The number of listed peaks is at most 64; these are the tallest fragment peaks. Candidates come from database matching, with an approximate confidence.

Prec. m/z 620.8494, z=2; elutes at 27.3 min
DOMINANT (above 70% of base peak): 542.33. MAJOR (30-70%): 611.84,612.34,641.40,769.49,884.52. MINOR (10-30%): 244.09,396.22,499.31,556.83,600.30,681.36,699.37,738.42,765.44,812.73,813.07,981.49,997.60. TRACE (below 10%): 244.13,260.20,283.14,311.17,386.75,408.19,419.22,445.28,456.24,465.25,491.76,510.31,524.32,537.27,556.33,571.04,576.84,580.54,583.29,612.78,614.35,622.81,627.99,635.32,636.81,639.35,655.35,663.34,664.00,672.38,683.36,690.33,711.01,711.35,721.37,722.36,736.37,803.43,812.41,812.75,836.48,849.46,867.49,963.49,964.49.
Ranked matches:
1. ENIDKVPNALK (prob. 0.95)
Modified residues: none
Molecular formula: C54H93N15O18
Monoisotopic mass: 1239.6823 Da
Error: +1.6 ppm
Explained intensity: 64%
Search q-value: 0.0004
Peaks accounted for: 244.09 = b2, 244.13 = internal DK, 260.20 = y2, 283.14 = internal PNA, 311.17 = internal VPN, 396.22 = internal PNAL, 445.28 = y4, 499.31 = y9 2+, 542.33 = y5, 556.33 = y10 2+, 600.30 = b5, 611.84 = precursor-H2O 2+, 612.34 = precursor-NH3 2+, 641.40 = y6, 681.36 = b6-H2O, 699.37 = b6, 769.49 = y7, 867.49 = y8-NH3, 884.52 = y8, 963.49 = b9-H2O, 964.49 = b9-NH3, 981.49 = b9, 997.60 = y9

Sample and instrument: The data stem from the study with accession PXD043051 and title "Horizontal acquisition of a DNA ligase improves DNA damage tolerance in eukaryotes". Organism of origin: Adineta vaga. Recorded for this sample: material: whole animal soluble protein extract. Enzymatic digestion was performed using trypsin. Recorded on timsTOF Pro.